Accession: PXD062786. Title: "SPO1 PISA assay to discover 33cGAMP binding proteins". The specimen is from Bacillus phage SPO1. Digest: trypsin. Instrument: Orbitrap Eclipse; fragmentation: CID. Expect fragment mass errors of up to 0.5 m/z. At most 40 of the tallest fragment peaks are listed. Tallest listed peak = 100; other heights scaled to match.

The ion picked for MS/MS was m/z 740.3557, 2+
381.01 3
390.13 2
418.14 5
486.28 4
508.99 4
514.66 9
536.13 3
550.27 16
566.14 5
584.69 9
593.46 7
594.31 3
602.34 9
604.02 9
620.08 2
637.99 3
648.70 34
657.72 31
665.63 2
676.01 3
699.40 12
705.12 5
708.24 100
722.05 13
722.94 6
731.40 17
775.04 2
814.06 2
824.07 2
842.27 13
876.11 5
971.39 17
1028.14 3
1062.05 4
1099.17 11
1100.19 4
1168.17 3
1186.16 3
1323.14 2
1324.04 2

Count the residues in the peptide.
11 residues in total.

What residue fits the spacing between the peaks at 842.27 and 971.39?
Spacing 129.12 -> glutamate (E), residue mass 129.04.

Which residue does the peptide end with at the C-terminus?
M, that is, methionine.

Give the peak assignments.
- 381.01: y3
- 508.99: y5
- 637.99: y6
- 775.04: y7
- 876.11: y8
- 1062.05: y10
- 418.14: b1
- 604.02: b3
- 705.12: b4
- 842.27: b5
- 971.39: b6
- 1028.14: b7
- 514.66: b7++
- 1099.17: b8
- 550.27: b8++
- 657.72: b10++
- 620.08: y6-H2O
- 824.07: b5-H2O
- 584.69: b9-H2O++
- 648.70: b10-H2O++
- 390.13: a1
- 731.40: p-H2O++
- 1100.19: b8 isotope

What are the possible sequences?
[TMTpro]-IGETHEGASQM[Oxidation]
Confidence in the match: firm

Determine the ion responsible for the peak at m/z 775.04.
m/z 775.04 is identified as y7, representing the last 7 residues (HEGASQM), charge 1+.